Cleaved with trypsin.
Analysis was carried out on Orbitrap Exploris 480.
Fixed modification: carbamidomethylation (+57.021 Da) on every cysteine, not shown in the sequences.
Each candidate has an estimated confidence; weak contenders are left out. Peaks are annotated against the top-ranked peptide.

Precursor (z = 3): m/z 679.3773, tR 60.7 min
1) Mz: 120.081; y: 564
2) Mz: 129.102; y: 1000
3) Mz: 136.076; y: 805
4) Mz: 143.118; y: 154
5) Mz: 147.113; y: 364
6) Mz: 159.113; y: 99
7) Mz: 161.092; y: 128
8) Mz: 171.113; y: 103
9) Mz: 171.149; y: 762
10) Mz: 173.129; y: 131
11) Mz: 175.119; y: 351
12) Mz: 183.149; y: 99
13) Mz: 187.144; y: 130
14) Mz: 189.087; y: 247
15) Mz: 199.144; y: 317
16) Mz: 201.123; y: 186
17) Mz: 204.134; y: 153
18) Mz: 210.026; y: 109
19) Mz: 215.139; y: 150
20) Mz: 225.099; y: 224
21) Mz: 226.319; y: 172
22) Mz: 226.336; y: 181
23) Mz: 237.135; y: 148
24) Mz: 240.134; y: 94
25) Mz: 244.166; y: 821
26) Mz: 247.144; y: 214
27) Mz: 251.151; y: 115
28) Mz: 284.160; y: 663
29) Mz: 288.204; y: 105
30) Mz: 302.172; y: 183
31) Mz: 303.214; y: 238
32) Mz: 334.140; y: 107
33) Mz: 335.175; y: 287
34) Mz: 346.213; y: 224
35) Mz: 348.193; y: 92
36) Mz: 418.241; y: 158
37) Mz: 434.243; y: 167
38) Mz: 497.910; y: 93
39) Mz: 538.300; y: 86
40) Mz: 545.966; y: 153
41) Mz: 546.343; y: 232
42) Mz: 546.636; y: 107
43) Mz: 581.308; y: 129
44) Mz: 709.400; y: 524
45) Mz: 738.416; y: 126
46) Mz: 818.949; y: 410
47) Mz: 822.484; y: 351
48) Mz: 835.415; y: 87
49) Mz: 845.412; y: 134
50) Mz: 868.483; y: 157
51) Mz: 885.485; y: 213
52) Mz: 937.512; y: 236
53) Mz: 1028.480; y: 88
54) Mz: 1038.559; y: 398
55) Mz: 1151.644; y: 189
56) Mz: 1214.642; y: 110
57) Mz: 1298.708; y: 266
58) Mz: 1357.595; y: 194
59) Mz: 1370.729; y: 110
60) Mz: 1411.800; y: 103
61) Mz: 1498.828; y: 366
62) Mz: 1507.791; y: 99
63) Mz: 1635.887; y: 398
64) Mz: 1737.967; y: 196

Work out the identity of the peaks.
mz,ion
147.113,y1+ +K
303.214,y2+ +R
418.241,y3+ +D
709.400,y5+ +YK
822.484,y6+ +L
937.512,y7+ +D
1038.559,y8+ +T
1151.644,y9+ +L
1298.708,y10+ +F
1411.800,y11+ +L
1498.828,y12+ +S
1635.887,y13+ +H
189.087,b2+ +ST
302.172,b3+ +L
538.300,b5+ +VH
738.416,b7+ +SL
885.485,b8+ +F
1214.642,b11+ +LTD
129.102,y1-H2O+
284.160,b3-H2O+
434.243,b8-H2O++
161.092,a2+
173.129,internal SL-CO
187.144,internal TL-CO
201.123,internal SL
215.139,internal TL
225.099,internal HS
237.135,internal VH
348.193,internal SLF
120.081,immonium F
136.076,immonium Y

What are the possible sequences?
STLVHSLFLTDLYKDRK
Probability: 0.99
Other contenders: -

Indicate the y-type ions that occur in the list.
y1, y2, y3, y5, y6, y7, y8, y9, y10, y11, y12 and y13.